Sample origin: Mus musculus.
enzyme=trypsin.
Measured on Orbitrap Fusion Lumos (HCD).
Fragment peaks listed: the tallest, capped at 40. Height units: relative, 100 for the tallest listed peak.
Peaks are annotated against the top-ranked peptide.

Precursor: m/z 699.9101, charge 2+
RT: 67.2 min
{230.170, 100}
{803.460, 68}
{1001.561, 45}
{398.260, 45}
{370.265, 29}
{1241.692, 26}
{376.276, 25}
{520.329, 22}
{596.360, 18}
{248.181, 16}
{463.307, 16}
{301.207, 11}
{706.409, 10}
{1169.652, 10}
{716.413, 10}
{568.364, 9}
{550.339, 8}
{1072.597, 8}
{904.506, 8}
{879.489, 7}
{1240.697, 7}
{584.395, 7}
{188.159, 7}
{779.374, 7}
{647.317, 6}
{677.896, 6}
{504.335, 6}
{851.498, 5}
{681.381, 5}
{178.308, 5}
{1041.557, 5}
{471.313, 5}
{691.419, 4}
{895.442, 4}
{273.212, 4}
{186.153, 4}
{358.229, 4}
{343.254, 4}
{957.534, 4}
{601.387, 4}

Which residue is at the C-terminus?
Residue: lysine (K).

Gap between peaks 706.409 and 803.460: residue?
Taking the difference yields 97.051, in agreement with proline (P), residue mass 97.053.

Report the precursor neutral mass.
1397.806 Da, from (m/z − 1.00728) × 2.

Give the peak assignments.
230.17 → tag ion
370.27 → a2
376.28 → y1
398.26 → b2
463.31 → y2
520.33 → y3
568.36 → a4
596.36 → b4
706.41 → y4
803.46 → y5
851.50 → a6
879.49 → b6
904.51 → y6
1001.56 → y7
1072.60 → y8

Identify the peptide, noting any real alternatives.
#1 [+229.1629]-PAPTPWGSK[+229.1629], confident

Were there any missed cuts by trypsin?
It has none.